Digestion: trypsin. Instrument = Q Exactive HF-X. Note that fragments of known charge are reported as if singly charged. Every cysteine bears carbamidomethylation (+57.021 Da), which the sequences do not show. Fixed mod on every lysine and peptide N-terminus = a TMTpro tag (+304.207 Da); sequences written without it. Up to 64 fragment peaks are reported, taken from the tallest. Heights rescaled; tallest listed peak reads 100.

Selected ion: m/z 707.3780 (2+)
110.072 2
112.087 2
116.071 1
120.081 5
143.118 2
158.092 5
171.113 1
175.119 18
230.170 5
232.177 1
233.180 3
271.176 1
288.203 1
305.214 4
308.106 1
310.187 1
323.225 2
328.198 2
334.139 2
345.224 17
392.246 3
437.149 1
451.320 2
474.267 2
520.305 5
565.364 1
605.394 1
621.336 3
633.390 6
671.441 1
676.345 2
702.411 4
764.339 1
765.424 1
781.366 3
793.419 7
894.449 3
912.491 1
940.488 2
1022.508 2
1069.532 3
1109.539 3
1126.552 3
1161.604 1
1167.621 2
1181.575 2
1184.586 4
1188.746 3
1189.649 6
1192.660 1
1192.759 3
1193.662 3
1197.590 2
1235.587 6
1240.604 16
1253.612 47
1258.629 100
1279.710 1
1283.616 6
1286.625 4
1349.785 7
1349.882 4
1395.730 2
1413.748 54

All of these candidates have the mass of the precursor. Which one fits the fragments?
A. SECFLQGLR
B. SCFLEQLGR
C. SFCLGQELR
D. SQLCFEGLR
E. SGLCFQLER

The answer is D. The b and y ion matches total 7 for A, 5 for B, 5 for C, 15 for D and 3 for E.

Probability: 99%
Identified fragments: 112.087 imm. R-NH3; 120.081 imm. F; 158.092 y1-NH3+; 175.119 y1+; 271.176 y2-NH3+; 288.203 y2+; 305.214 tag ion; 328.198 y3-NH3+; 334.139 internal-FEG; 345.224 y3+; 392.246 b1+; 437.149 internal-CFE; 474.267 y4+; 520.305 b2+; 605.394 a3+; 621.336 y5+; 633.390 b3+; 764.339 y6-NH3+; 765.424 a4+; 781.366 y6+; 793.419 b4+; 894.449 y7+; 912.491 a5+; 940.488 b5+; 1022.508 y8+; 1069.532 b6+; 1126.552 b7+; 1413.748 precursor+